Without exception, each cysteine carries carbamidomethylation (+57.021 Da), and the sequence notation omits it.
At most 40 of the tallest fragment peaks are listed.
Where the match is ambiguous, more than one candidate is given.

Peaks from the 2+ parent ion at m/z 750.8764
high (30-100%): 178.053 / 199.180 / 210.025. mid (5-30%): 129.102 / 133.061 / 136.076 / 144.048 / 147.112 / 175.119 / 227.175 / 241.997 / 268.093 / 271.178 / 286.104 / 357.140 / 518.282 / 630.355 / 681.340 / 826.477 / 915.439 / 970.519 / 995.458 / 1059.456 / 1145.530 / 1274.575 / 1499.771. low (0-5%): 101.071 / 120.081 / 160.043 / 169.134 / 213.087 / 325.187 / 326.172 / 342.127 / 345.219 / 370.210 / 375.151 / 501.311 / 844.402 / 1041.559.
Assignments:
* 147.11 = y1 +K
* 518.28 = y4 +LEE
* 681.34 = y5 +Y
* 844.40 = y6 +Y
* 915.44 = y7 +A
* 1145.53 = y9 +TE
* 1274.58 = y10 +E
* 227.18 = b2 +II
* 129.10 = y1-18
* 199.18 = a2
* 136.08 = imm(Y)
Proposed peptides: {"IIETEAYYLEEK": "almost certain, 99%"}
Modified residues: none
Calculated monoisotopic mass: 1499.7395 Da
Explained intensity: 30%
Cleavages seen: 7 of 11
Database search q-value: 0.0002
Measured neutral mass: 1499.738 Da
Residues the ladder does not order: T4-E5, L9-E11

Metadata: Digestion of the proteins employed trypsin. MS/MS acquired on Orbitrap Fusion. Fragment m/z values are singly charged equivalents where a charge could be assigned, and as recorded otherwise.